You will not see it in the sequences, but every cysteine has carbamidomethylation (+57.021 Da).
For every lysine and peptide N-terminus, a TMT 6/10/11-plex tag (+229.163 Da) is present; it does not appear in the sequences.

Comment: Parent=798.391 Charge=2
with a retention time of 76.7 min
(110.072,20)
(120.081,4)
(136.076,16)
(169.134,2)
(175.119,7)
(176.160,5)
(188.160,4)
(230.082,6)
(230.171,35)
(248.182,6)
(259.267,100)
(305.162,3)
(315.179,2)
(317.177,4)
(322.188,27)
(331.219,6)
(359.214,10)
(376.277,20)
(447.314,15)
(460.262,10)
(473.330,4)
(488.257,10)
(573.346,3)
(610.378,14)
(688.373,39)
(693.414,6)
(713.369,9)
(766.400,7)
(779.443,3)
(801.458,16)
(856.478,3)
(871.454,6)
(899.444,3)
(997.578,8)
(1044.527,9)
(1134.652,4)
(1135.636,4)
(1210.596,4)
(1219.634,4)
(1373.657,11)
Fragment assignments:
y1 +R: 175.12
y2 +F: 322.19
b1 +E: 359.21
b2 +E: 488.26
b4 +PQ: 713.37
b5 +W: 899.44
y2-NH3: 305.16
y8-CH4SO: 1044.53
b8-CH4SO: 1210.60
a1: 331.22
a2: 460.26
a5: 871.45
Imm-F: 120.08
tag ion: 230.17
Likeliest peptide: EEPQWM(+15.99)LDFR
Estimated confidence: 99%
Runners-up: none found
Mods: oxidation on M6
Explained intensity: 31%
Bond coverage: 6 of 9
Protein: Iron-sulfur cluster assembly protein SufB (sufB, O32162)
Residues: 42-51
Taxon: Bacillus subtilis
Neutral mass: 1594.767 Da
Order not fixed by the main ion series: P3-Q4, M6-D8

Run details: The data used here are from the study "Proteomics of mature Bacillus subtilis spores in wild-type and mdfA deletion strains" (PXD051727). Sample source (organism): Bacillus subtilis PY79. Conditions of this sample: strain: PY79; material: mature spores; extract: high pH reversed-phase peptide fraction; fraction: 3. Protein cleavage by trypsin. Tandem mass spectra were obtained on Orbitrap Fusion.